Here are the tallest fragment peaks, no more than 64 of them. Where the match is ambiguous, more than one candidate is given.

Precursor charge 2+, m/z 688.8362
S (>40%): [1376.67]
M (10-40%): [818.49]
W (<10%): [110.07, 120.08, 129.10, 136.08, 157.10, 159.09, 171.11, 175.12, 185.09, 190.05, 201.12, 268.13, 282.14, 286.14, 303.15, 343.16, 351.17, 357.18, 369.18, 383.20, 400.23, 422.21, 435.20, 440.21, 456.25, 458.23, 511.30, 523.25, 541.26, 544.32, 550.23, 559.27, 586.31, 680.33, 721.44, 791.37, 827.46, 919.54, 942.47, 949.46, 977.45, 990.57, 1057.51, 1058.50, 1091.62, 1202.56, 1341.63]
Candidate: YRDDQLWPAGR 99%
PTMs: none; Formula: C61H89N19O18; Monoisotopic mass: 1375.6633 Da; Precursor mass error: -4.0 ppm; Bond coverage: 6 of 10; Stretches of unproven order: Y1-R2, Q5-L6, P8-G10
What each peak is:
mz,ion
136.08,imm. Y
159.09,imm. W
175.12,y1
303.15,b2-NH3
383.20,y4-NH3
400.23,y4
435.20,b3
550.23,b4
586.31,y5
680.33,p-NH3²⁺
791.37,b6
827.46,y7
942.47,y8
977.45,b7
1057.51,y9
1202.56,b10
1376.67,p

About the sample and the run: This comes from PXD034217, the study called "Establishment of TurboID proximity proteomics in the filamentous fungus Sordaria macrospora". Sample species: Sordaria macrospora. The study establishes TurboID-based proximity labeling (BioID) in the filamentous fungus Sordaria macrospora, using the STRIPAK complex interactor SCI1 as bait. Four biological replicates of a deletion strain complemented with SCI1-TurboID and four of a control strain expressing free TurboID were biotin-boosted, and biotinylated proteins were affinity-enriched and quantified label-free. The sample: material: mycelium; medium: Sordaria Westergaard's medium with 50 nM biotin and 40 mg/L arginine; time: 4 days growth; treatment: biotin boost 10 µM, 30 min; extract: biotin affinity purification (Strep-Tactin). Proteins were digested with trypsin. Which instrument? Q Exactive HF. Where isotope peaks gave a fragment's charge, it was converted to its singly charged m/z.